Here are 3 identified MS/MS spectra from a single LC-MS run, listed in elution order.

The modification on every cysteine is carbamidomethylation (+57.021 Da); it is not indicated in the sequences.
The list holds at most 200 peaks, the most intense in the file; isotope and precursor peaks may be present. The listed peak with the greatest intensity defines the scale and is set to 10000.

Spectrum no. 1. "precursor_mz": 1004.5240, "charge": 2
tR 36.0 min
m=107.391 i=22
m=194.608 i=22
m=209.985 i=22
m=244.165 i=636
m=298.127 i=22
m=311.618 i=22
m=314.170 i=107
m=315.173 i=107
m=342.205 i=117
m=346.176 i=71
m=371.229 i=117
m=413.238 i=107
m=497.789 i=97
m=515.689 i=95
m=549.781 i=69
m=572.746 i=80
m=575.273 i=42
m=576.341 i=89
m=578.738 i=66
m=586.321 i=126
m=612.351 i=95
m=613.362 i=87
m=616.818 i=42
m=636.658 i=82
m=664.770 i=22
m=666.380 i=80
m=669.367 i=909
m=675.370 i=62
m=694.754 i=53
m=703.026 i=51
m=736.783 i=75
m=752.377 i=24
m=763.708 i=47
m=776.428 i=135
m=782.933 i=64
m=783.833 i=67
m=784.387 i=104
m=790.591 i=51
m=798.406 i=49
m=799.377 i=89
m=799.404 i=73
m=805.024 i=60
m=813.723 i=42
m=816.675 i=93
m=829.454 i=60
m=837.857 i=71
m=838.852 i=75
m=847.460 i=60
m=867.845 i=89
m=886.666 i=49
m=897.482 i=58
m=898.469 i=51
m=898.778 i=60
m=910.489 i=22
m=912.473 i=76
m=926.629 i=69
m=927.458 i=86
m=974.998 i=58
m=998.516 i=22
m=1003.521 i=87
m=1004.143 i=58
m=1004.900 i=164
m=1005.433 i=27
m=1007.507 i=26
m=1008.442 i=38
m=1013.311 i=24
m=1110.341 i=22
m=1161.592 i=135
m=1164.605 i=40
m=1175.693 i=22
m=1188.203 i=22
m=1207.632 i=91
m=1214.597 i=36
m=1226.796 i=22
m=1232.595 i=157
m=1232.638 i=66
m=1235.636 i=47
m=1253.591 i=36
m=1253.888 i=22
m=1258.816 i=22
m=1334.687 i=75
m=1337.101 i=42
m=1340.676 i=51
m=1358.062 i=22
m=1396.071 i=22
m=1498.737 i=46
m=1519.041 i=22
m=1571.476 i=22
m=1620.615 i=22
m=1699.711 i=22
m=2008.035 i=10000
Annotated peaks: y2 +PK at 244.165; y5 +PRD at 612.351; y6 +G at 669.367; y7 +D at 784.387; y8 +L at 897.482; y9 +T at 998.516; y10 +Y at 1161.592; y11 +A at 1232.638; y11²⁺ at 616.818; y14²⁺ +VYT at 798.406; b3 +IAE at 314.170; b4 +V at 413.238; b6 +VY at 675.370; b8 +TA at 847.460; prec at 2008.035
Putative IDs:
1. IAEVVYTAYTLDGPRDPK (confidence 0.90)

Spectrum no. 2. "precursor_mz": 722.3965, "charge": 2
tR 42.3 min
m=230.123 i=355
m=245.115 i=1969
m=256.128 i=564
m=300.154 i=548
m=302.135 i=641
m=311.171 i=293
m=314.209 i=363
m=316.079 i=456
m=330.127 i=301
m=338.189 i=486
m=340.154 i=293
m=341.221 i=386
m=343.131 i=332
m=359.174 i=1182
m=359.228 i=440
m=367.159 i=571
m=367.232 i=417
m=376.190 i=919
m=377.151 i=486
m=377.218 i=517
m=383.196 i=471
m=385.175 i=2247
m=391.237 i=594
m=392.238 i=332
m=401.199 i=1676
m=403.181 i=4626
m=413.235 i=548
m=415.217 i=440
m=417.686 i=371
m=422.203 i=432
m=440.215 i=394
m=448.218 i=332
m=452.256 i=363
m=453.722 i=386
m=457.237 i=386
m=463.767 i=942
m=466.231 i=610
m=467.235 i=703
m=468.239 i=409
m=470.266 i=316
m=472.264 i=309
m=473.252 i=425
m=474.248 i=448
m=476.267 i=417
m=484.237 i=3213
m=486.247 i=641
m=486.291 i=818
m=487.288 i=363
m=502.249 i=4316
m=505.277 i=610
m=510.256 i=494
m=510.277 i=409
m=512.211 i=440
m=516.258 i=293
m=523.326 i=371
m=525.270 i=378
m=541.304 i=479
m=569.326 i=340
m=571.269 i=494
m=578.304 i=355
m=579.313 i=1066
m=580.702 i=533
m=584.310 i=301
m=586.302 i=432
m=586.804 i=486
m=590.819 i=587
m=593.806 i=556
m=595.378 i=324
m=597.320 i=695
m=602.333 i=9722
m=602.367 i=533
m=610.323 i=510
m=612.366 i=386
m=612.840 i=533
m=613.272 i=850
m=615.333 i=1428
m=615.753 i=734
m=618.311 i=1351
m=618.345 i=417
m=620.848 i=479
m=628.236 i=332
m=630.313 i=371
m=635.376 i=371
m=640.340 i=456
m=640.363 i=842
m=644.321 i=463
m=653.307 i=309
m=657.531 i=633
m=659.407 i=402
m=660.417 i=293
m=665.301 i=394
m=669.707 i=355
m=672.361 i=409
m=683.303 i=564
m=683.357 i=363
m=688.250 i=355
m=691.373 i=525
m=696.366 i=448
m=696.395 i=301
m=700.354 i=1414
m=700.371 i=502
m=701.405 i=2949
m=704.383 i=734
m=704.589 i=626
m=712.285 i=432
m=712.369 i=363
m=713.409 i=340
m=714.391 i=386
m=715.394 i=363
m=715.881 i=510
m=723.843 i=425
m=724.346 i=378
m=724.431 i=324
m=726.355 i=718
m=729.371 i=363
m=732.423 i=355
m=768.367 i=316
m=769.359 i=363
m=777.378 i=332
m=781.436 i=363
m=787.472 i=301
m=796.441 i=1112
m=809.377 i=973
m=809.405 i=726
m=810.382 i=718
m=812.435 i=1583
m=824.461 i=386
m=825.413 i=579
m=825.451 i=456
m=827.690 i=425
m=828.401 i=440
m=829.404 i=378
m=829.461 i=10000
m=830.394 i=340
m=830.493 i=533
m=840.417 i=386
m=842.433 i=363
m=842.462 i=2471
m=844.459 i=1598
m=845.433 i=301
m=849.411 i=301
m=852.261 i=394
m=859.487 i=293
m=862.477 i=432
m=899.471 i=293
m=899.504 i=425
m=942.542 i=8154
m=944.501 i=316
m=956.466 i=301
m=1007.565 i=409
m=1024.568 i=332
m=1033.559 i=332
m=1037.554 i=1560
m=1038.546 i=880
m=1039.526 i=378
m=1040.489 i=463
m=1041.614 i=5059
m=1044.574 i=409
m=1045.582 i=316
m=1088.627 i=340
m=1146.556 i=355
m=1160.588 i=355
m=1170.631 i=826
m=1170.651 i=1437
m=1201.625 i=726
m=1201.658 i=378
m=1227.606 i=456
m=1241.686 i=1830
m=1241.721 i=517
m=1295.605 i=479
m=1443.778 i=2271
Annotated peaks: y3 +MLK at 391.237; y4 +N at 505.277; y5 +P at 602.333; y6 +V at 701.405; y7 +Q at 829.461; y8 +I at 942.542; y9 +V at 1041.614; y10 +E at 1170.651; y11 +A at 1241.686; b4 at 403.181; b5 +V at 502.249; b6 +I at 615.333; b8 +QV at 842.462; y7-NH3 at 812.435; y11-NH3²⁺ at 612.840; b3-H2O at 256.128; b4-H2O at 385.175; b5-H2O at 484.237; b6-H2O at 597.320; b7-NH3 at 726.355; b8-H2O at 824.461; prec at 1443.778; internal AEV at 300.154; internal TAE at 302.135; internal VPN at 311.171; internal NML at 359.174; internal TAEV at 401.199; y3 iso1 at 392.238
Putative IDs:
1. TTAEVIQVPNMLK (confidence 0.99)

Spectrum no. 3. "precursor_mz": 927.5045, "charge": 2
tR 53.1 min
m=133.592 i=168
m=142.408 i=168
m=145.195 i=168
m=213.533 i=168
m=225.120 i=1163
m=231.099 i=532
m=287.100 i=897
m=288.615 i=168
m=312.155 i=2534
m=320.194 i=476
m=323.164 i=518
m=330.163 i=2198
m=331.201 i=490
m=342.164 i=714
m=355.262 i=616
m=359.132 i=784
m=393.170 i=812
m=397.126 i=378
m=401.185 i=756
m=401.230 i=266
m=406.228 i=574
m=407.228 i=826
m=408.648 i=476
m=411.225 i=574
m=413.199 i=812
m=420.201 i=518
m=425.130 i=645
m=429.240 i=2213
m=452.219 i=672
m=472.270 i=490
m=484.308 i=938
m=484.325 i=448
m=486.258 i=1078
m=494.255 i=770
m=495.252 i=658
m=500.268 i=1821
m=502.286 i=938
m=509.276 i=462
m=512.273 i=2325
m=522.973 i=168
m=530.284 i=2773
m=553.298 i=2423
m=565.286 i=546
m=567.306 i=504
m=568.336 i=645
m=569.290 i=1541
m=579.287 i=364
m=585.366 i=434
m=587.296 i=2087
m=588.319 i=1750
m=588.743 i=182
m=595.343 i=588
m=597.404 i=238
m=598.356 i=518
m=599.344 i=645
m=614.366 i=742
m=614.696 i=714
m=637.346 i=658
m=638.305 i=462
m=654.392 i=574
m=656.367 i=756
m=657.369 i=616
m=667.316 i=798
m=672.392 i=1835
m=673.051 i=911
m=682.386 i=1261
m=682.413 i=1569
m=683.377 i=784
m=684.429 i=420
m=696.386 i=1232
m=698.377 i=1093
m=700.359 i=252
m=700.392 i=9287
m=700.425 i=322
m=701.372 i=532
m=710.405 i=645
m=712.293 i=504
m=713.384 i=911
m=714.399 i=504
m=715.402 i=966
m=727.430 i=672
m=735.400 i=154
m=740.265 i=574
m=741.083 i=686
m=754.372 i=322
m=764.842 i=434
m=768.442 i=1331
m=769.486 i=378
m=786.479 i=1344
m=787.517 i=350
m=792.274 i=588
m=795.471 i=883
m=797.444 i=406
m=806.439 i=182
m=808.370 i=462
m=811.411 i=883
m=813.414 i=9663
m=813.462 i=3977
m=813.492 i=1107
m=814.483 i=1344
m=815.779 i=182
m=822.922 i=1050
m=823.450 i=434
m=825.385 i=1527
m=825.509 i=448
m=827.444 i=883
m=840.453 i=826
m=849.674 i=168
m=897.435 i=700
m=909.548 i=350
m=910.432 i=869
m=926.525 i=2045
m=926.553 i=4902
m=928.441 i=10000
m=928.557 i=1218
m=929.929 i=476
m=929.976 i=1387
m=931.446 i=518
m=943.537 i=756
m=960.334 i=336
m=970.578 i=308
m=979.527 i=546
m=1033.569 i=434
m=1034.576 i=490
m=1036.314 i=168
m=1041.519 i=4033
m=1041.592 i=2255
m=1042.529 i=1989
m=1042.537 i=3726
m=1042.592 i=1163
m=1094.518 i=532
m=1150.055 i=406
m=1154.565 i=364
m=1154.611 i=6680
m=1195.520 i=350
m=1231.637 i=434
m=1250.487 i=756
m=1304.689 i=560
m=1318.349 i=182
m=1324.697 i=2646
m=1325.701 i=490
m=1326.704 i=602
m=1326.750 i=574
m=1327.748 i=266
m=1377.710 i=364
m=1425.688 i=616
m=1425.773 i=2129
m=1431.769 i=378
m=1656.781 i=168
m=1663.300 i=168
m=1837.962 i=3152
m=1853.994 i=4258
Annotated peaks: y4 at 406.228; y5 +F at 553.298; y7 +PY at 813.414; y9 +LD at 1041.519; y10 +L at 1154.611; y12 +GL at 1324.697; y13 +T at 1425.773; y13²⁺ at 713.384; y15²⁺ +EV at 827.444; b3 +VTE at 330.163; b4 +V at 429.240; b5 +T at 530.284; b6 +G at 587.296; b7 +L at 700.392; b8 +L at 813.462; b10 +LD at 1041.592; y8-H2O at 910.432; b3-H2O at 312.155; b4-H2O at 411.225; b5-H2O at 512.273; b6-H2O at 569.290; b7-H2O at 682.386; b8-H2O at 795.471; a5 at 502.286; a7 at 672.392; prec at 1853.994; internal TE at 231.099; y9 iso1 at 1042.529; b10 iso1 at 1042.592; y12 iso1 at 1325.701; y12 iso2 at 1326.704
Putative IDs:
1. VTEVTGLLLDPYFSATK (confidence 0.90)

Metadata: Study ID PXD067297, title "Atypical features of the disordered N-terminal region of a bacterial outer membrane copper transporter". The sample is from Caulobacter vibrioides NA1000. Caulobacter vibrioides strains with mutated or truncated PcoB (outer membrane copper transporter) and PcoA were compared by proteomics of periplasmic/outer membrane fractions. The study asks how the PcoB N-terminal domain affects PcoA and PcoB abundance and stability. Recorded for this sample: strain: NA1000; medium: PYE. The protein sample was treated with trypsin for digestion. The instrument in this experiment was timsTOF Pro.